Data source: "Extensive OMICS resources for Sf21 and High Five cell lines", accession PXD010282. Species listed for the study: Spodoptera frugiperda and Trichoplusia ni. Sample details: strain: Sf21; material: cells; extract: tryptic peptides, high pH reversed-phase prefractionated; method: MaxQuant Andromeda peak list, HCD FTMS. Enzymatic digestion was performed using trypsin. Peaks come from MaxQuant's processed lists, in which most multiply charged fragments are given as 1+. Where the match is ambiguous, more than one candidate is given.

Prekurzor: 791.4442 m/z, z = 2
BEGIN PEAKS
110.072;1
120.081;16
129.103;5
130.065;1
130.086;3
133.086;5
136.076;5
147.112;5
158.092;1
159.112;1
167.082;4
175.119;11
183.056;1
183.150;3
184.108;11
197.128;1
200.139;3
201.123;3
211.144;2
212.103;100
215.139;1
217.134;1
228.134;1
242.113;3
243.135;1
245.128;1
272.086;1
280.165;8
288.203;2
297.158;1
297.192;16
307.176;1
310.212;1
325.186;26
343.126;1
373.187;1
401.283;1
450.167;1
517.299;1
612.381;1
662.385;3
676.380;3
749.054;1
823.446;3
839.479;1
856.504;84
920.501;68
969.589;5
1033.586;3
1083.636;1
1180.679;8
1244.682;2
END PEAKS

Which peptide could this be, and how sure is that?
[Gln->pyro-Glu]-QLIPNIPFQM[Oxidation]LLR (prob. 99%)

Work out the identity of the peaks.
immonium F 120.081
y1-NH3 158.092
y1 175.119
a2 197.128
y2 288.203
a3 310.212
IPN internal 325.186
PFQ internal 373.187
y3 401.283
y8²⁺ 517.299
y5-CH4SO 612.381
b6 662.385
y5 676.380
y6 823.446
y7-CH4SO 856.504
y7 920.501
y8-CH4SO 969.589
y8 1033.586
y9-CH4SO 1083.636
y10-CH4SO 1180.679
y10 1244.682

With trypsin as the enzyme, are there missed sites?
None were missed.

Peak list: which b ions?
b6.